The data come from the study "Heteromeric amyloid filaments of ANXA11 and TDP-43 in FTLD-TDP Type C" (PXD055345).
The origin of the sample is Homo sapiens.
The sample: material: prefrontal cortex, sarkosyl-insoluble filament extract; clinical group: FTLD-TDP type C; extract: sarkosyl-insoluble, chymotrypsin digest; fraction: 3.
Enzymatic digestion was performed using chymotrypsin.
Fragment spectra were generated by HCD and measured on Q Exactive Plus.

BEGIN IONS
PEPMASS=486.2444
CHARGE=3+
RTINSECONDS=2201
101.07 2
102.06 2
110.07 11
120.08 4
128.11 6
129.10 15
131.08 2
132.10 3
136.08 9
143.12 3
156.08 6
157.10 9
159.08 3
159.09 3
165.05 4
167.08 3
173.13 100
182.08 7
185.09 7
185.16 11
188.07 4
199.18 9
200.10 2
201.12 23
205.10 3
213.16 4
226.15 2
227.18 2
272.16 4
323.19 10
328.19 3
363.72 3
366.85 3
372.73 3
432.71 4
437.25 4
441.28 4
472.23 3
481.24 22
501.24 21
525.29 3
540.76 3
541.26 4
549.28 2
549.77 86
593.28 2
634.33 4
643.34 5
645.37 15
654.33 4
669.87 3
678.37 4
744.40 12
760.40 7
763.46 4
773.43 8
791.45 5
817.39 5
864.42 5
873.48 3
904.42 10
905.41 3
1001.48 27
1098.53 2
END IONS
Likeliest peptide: SIASPPSYENVRH
ID confidence: 99%
PTMs: none
Elemental formula: C63H97N19O21
Calculated mass: 1455.7106 Da
Share of listed intensity explained: 61%
Bonds covered: 9 of 12
Source protein: Rho-related GTP-binding protein RhoG (RHOG, P84095)
Protein positions: 83-95
Organism: Homo sapiens
Precursor neutral mass: 1455.711 Da
Residues the ladder does not order: S1-I2, N10-R12
Fragment ions:
ion	m/z
y1	156.08
y4	525.29
y5	654.33
y6	817.39
y7	904.42
y8	1001.48
y8(2+)	501.24
y9	1098.53
y9(2+)	549.77
y10(2+)	593.28
b2	201.12
b3	272.16
y9-H2O(2+)	540.76
y9-NH3(2+)	541.26
a2	173.13
int AS-CO	131.08
int SP-CO	157.10
int AS	159.08
int SP-H2O	167.08
int SP	185.09
E immonium	102.06
H immonium	110.07
Y immonium	136.08